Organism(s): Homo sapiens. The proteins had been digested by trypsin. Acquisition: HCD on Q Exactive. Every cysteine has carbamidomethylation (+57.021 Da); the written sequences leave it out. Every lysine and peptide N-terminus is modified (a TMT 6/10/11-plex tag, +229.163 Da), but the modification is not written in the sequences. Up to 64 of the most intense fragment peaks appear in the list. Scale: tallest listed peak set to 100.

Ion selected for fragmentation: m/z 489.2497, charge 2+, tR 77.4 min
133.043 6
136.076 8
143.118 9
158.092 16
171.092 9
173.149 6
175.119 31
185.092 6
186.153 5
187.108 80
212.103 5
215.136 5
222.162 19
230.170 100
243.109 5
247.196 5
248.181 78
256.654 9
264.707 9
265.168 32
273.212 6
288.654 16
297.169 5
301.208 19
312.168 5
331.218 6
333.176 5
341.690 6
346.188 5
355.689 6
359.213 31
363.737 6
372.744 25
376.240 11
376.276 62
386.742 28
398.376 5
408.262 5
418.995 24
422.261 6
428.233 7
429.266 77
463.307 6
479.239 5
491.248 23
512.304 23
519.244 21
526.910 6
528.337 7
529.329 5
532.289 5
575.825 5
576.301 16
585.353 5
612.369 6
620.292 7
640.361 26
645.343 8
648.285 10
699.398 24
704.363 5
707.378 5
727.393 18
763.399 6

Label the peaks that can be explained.
y2 187.11 | b1 301.21 | b2 429.27 | b3 576.30 | b4 704.36 | b3-CH4SO 512.30 | b4-CH4SO 640.36 | b5-CH4SO 727.39 | a1 273.21 | whole tag 230.17

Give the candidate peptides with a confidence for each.
#1 AQM(ox)QSPA (prob. 95%)

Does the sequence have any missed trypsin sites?
None present.